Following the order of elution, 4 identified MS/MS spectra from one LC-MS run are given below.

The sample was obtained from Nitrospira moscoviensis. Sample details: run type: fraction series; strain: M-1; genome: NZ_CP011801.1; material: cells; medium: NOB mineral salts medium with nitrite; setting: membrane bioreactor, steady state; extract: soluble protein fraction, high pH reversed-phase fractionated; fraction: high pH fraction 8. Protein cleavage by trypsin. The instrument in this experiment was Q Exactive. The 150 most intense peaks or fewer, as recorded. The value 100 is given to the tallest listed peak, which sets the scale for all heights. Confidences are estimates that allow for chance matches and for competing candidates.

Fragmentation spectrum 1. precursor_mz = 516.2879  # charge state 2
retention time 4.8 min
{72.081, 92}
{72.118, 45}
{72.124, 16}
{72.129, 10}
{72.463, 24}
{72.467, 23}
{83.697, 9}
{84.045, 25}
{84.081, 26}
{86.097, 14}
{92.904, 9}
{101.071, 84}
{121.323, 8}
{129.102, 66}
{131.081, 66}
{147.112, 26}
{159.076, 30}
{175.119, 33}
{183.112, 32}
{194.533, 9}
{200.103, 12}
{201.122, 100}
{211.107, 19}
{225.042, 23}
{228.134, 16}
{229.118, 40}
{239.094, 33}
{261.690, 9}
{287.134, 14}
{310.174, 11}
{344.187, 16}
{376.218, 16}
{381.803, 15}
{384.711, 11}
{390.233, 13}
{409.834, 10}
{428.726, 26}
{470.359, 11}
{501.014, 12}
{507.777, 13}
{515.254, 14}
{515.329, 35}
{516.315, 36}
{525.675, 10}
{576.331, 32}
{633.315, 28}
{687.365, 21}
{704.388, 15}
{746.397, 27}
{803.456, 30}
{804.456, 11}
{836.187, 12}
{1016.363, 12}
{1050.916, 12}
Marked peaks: a2+ (201.122), Imm-V (72.081), Imm-Q (101.071), y1-H2O+ (129.102), b2+ (229.118), y5+ (576.331), y7+ (803.456), Imm-K-NH3 (84.081), y1+ (147.112), Imm-E-H2O (84.045), y6-NH3+ (687.365), b2-H2O+ (211.107), y6-NH3++ (344.187), y6+ (704.388), y3+ (390.233), parent-NH3++ (507.777), y7+ isotope (804.456), b3-H2O+ (310.174)
Candidate: EVVQSVKDK
P(correct): 0.99
Chemical formula: C44H78N12O16
Precursor error: -4.5 ppm
Intensity explained: 47%
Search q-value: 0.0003
From protein: Cation efflux system protein CzcA (czcA, A0A0K2GDU9)
Precursor neutral mass: 1030.561 Da
Order taken from the database: E1-V2, S5-V6, K7-D8

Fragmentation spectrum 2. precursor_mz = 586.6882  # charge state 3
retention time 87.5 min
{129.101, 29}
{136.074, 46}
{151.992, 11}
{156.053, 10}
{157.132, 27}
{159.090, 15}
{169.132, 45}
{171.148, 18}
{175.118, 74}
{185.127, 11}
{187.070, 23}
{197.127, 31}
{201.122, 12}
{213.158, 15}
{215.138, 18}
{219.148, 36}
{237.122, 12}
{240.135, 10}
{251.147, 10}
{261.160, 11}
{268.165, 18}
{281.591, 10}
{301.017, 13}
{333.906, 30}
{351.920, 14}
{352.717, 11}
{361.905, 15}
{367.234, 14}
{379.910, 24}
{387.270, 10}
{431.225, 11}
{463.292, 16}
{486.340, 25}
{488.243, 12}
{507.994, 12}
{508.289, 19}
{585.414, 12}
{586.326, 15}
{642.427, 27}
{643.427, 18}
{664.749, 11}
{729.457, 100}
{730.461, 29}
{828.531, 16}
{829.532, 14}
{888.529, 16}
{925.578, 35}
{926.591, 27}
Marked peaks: y7+ (729.457), y1+ (175.118), Imm-Y (136.074), int(PV-CO) (169.132), y9+ (925.578), int(PV) (197.127), y7+ isotope (730.461), y6+ (642.427), a2+ (157.132), y4+ (486.340), int(APV) (268.165), int(LT) (215.138), y6+ isotope (643.427), y8+ (828.531), y9++ (463.292), int(VL) (213.158), y8+ isotope (829.532), int(TV) (201.122), b4-H2O+ (431.225), b2+ (185.127), y3+ (387.270)
Candidate: LAYTVLTAPVSGVVLVR
P(correct): 0.99
Chemical formula: C82H140N20O22
Precursor error: -1.3 ppm
Intensity explained: 58%
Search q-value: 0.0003
From protein: Uncharacterized protein (NITMOv2_3852, A0A0K2GH24)
Precursor neutral mass: 1757.043 Da
Order taken from the database: L1-A2, Y3-A8, G12-V13, L15-V16

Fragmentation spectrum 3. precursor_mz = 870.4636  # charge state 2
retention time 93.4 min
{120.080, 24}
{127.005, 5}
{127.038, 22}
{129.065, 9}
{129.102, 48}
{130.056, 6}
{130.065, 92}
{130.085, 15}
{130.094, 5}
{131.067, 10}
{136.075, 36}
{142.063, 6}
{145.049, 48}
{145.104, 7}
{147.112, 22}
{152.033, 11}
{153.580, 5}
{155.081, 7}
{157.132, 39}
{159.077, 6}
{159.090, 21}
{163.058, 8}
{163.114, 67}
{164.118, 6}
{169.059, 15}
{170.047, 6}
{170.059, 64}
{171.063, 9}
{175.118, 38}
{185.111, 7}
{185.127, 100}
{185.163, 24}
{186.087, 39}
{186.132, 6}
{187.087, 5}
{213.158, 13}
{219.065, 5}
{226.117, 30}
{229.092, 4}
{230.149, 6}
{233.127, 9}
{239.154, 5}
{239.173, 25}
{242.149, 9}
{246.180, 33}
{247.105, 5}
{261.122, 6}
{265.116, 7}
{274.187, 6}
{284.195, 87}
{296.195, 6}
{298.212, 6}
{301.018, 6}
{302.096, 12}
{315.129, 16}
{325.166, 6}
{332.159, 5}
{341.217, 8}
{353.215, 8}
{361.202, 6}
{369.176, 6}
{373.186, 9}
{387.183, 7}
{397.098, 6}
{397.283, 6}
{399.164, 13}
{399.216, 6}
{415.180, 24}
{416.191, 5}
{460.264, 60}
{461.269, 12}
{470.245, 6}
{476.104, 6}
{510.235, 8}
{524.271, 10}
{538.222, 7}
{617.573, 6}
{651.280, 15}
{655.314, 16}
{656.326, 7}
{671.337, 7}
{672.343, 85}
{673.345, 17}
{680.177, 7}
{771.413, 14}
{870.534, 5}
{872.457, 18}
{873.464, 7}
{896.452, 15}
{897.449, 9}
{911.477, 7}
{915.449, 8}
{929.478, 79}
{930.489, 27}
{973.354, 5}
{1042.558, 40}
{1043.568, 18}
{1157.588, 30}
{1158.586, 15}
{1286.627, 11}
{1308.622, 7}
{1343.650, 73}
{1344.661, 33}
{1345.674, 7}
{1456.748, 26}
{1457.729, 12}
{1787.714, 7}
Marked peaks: b2+ (185.127), b3+ (284.195), y5+ (672.343), y8+ (929.478), y12+ (1343.650), y3+ (460.264), y9+ (1042.558), a2+ (157.132), y1+ (175.118), y12+ isotope (1344.661), y10+ (1157.588), y8+ isotope (930.489), y13+ (1456.748), int(IGED) (415.180), int(LV-CO) (185.163), Imm-W (159.090), y7+ (872.457), y9+ isotope (1043.568), y5+ isotope (673.345), y5-NH3+ (655.314), y10+ isotope (1158.586), y6+ (771.413), int(PDW) (399.164), int(LV) (213.158), int(GED) (302.096), y3+ isotope (461.269), y11+ (1286.627), y8-H2O+ (911.477), int(DLGT) (387.183), y7+ isotope (873.464), y12+ 2nd isotope (1345.674), b4+ (397.283), b2+ isotope (186.132), y2+ (274.187), int(GT) (159.077)
Candidate: ALVIGEDLGTVPDWVR
P(correct): 0.99
Chemical formula: C79H126N20O24
Precursor error: -7.3 ppm
Intensity explained: 50%
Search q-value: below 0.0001
From protein: 4-alpha-glucanotransferase (malQ, A0A0K2G9G5)
Precursor neutral mass: 1738.913 Da
Order taken from the database: A1-L2, P12-D13

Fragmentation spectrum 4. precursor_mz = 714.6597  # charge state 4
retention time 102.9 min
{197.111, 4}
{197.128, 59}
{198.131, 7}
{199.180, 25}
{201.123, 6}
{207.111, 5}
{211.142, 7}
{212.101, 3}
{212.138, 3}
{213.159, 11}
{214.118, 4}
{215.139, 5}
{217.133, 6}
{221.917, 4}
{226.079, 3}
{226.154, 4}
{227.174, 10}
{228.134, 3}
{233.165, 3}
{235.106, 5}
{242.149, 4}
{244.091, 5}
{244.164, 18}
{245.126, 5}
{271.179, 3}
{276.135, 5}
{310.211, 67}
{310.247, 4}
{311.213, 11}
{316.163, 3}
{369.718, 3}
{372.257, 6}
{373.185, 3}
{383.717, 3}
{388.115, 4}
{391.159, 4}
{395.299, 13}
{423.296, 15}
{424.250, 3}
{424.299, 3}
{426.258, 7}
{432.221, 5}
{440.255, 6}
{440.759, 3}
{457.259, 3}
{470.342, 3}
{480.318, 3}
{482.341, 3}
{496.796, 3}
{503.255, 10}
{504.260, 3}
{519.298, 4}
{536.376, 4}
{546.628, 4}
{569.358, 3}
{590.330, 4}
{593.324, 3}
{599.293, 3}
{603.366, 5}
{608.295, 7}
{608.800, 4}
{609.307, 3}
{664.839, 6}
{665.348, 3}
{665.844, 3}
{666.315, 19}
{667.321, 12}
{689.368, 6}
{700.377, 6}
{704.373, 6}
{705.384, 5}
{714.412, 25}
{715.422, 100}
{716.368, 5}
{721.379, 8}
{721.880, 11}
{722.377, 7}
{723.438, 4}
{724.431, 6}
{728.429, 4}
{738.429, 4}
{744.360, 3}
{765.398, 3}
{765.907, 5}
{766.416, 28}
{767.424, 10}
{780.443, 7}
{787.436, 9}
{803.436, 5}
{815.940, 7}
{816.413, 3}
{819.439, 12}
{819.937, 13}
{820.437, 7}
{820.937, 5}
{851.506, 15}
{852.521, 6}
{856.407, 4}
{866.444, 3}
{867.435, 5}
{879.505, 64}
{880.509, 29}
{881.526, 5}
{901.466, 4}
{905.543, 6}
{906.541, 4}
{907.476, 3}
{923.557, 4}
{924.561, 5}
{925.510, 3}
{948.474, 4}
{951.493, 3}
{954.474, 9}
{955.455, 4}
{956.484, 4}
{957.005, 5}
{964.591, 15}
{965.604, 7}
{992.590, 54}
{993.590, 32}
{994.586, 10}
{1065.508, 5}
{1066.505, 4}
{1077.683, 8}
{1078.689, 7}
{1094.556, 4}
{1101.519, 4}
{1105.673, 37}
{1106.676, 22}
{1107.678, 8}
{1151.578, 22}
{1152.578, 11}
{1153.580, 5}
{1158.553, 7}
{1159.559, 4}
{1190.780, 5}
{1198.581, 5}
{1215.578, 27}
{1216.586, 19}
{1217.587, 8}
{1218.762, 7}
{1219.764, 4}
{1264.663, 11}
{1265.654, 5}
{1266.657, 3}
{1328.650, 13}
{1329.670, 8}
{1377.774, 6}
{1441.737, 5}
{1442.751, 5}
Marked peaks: int(LPV) (310.211), b7+ (879.505), b8+ (992.590), b9+ (1105.673), b8+ isotope (993.590), b7+ isotope (880.509), b6+ (766.416), y11+ (1215.578), b9+ isotope (1106.676), y11-CH4SO+ (1151.578), y11+ isotope (1216.586), y2+ (244.164), int(LLPV) (423.296), a7+ (851.506), a8+ (964.591), y15++ isotope (819.937), y12+ (1328.650), y15++ (819.439), b2+ (213.159), y12-CH4SO+ (1264.663), y11-CH4SO+ isotope (1152.578), int(LPV) isotope (311.213), y13++ isotope (721.880), b6+ isotope (767.424), b8+ 2nd isotope (994.586), y8+ (954.474), y15-CH4SO++ (787.436), a9+ (1077.683), y11+ 2nd isotope (1217.587), b9+ 2nd isotope (1107.678), y13++ (721.379), y13++ 2nd isotope (722.377), b10+ (1218.762), y10+ (1158.553), a9+ isotope (1078.689), y11++ (608.295), y15++ 2nd isotope (820.437), b7++ (440.255), y12++ (664.839), y6+ (704.373), y3+ (372.257), y7+ (867.435), y13+ isotope (1442.751), b5+ (603.366), y7-CH4SO+ (803.436), y13+ (1441.737), y15++ 3rd isotope (820.937), y11-CH4SO+ 2nd isotope (1153.580), y10+ isotope (1159.559), y9+ (1101.519), y5+ (590.330), y2-H2O+ (226.154), y10-CH4SO+ (1094.556), a6+ (738.429), y15+++ (546.628), b10+ isotope (1219.764), y4+ (519.298), y11++ isotope (608.800), y11++ 2nd isotope (609.307), b7++ isotope (440.759), b8++ (496.796), int(LLPV) isotope (424.299), int(IGG) (228.134), y11-H2O++ (599.293), b6++ (383.717), int(PVLIG) (480.318)
Candidate: VLRYAYLILLPVLIGGFSYNAM(+15.99)KPK
P(correct): 0.99
Chemical formula: C138H219N31O32S
Precursor error: -3.0 ppm
Intensity explained: 57%
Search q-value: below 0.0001
From protein: Putative monohem cytochrome c (NITMOv2_3641, A0A0K2GGE8)
Precursor neutral mass: 2854.610 Da
Order taken from the database: V1-L2, R3-A5, P11-V12, P24-K25
Probable second peptide in the scan: LVVKDPALSLVVNEFYWNVYAGAER (4+), giving y4+ (432.221), y5+ (503.255), y6+ (666.315), b7+ (723.438), b9+ (923.557), y9+ (1065.508)